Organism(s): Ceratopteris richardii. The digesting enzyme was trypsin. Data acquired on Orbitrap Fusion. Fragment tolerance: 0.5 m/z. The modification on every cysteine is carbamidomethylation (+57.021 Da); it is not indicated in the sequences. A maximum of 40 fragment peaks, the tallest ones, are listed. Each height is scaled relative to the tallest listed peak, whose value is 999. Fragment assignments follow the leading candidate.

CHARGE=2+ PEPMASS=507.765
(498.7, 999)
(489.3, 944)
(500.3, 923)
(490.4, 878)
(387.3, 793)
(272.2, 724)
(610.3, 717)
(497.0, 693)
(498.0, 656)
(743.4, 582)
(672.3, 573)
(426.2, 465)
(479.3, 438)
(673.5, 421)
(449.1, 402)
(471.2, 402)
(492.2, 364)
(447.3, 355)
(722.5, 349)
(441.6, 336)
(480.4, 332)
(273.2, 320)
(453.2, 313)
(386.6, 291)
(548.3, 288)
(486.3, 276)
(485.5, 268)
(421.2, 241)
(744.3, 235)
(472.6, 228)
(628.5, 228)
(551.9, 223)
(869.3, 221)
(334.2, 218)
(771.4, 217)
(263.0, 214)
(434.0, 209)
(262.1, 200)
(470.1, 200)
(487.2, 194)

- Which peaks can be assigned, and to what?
  * 272.2 = y2
* 387.3 = y3
* 426.2 = b4-H2O
* 498.7 = parent-H2O++
* 500.3 = y4
* 628.5 = b6
* 672.3 = y6
* 743.4 = b7
* 744.3 = b7 isotope
* 771.4 = y7

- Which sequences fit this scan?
  ENVTALDPR
Estimated confidence: almost certain

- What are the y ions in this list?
  y2, y3, y4, y6 and y7.

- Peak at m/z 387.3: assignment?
  The ion at m/z 387.3 is y3, corresponding to the last 3 residues (DPR), charge 1+.